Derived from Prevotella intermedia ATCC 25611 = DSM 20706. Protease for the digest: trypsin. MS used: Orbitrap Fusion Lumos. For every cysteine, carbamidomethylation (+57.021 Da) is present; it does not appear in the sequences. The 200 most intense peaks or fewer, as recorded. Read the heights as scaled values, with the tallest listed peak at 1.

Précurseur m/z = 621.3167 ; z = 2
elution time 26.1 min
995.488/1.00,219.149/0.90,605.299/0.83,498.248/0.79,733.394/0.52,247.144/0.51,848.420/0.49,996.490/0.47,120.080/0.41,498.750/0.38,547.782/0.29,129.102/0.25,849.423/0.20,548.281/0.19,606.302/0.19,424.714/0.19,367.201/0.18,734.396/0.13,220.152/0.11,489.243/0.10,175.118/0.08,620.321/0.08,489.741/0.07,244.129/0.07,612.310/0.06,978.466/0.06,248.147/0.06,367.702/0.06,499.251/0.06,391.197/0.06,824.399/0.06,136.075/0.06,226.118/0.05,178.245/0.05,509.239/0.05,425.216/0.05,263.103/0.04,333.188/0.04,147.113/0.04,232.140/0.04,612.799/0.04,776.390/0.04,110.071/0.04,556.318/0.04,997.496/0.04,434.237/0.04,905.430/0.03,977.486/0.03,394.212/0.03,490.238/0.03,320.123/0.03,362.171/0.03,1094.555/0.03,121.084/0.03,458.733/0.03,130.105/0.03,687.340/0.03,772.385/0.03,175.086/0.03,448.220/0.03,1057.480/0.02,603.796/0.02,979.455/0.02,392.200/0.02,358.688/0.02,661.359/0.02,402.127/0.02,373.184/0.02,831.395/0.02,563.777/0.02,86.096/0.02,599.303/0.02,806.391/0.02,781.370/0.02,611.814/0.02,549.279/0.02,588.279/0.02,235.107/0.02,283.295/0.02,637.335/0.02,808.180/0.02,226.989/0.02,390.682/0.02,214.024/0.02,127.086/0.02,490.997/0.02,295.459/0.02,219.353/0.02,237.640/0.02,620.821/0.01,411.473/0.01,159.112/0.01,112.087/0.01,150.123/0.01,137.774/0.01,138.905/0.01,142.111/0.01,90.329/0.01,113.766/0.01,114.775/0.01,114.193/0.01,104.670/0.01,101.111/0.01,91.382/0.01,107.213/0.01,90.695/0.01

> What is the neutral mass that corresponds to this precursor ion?
1240.619 Da, calculated as (m/z − 1.00728) × 2.

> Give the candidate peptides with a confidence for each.
#1 FVFDKGNTTGR: 99%

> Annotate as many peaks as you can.
  175.118 y1
  232.140 y2
  333.188 y3
  434.237 y4
  605.299 y6
  733.394 y7
  367.201 y7^2+
  848.420 y8
  424.714 y8^2+
  995.488 y9
  498.248 y9^2+
  1094.555 y10
  547.782 y10^2+
  247.144 b2
  394.212 b3
  509.239 b4
  637.335 b5
  358.688 y7-NH3^2+
  831.395 y8-NH3
  977.486 y9-H2O
  978.466 y9-NH3
  489.243 y9-H2O^2+
  219.149 a2
  612.310 p-H2O^2+
  612.799 p-NH3^2+
  235.107 FD-CO internal
  244.129 DK internal
  263.103 FD internal
  362.171 VFD internal
  391.197 FDK internal
  448.220 FDKG internal
  112.087 Imm-R-NH3
  120.080 Imm-F
  121.084 Imm-F iso1
  220.152 a2 iso1
  248.147 b2 iso1
  367.702 y7^2+ iso1
  392.200 FDK internal iso1
  425.216 y8^2+ iso1
  489.741 y9-H2O^2+ iso1
  498.750 y9^2+ iso1
  499.251 y9^2+ iso2
  548.281 y10^2+ iso1
  606.302 y6 iso1
  734.396 y7 iso1
  849.423 y8 iso1
  996.490 y9 iso1
  997.496 y9 iso2

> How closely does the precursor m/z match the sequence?
Taking 621.3173 as the calculated m/z, the error equals -1.0 ppm.

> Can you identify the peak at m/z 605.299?
m/z 605.299 is labelled y6, which refers to the last 6 residues (GNTTGR), charge 1+.